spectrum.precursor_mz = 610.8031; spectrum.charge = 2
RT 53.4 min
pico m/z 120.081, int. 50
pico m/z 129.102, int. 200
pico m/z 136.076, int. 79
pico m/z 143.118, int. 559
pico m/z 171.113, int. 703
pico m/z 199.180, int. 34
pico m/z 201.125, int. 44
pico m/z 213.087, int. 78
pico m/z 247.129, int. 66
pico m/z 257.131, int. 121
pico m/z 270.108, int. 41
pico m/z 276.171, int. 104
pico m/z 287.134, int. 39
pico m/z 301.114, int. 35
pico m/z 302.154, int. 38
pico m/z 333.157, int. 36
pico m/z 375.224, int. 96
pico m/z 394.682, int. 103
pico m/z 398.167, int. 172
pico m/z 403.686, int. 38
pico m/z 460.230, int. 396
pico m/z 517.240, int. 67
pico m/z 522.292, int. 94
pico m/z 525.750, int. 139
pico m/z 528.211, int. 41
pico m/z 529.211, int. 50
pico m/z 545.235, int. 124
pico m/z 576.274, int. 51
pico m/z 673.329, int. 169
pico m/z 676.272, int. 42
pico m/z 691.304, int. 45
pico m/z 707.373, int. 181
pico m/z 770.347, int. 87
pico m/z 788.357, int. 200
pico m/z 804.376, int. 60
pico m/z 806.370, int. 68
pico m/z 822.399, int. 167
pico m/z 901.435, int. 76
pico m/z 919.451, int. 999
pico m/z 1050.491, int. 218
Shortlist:
1) AVMPDGQFKDI	confident
Monoisotopic mass: 1219.5907 Da
Precursor mass error: +0.8 ppm
Backbone bonds with an ion: 7 of 10
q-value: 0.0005
Protein match: Peroxiredoxin-1 (PRDX1, Q06830)
Organism: Homo sapiens
Neutral mass: 1219.592 Da
Residues the ladder does not order: A1-V2, G6-Q7, D10-I11
Fragment matches:
imm F 120.081
a2 143.118
b2 171.113
int(PD) 213.087
y2 247.129
int(PDG) 270.108
int(FK) 276.171
int(DGQ) 301.114
b3 302.154
int(GQF) 333.157
y3 375.224
int(PDGQ) 398.167
y8++ 460.230
y9-NH3++ 517.240
y4 522.292
y9++ 525.750
int(PDGQF) 545.235
int(PDGQFK) 673.329
y6 707.373
y7 822.399
y8-H2O 901.435
y8 919.451
y9 1050.491

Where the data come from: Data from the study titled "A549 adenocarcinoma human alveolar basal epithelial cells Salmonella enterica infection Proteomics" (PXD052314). Species in the dataset: Escherichia coli and Homo sapiens. The sample: strain: A549; material: cells. No protease digestion was performed before the peptides were measured. The instrument in this experiment was Orbitrap Exploris 480; ions were fragmented by HCD.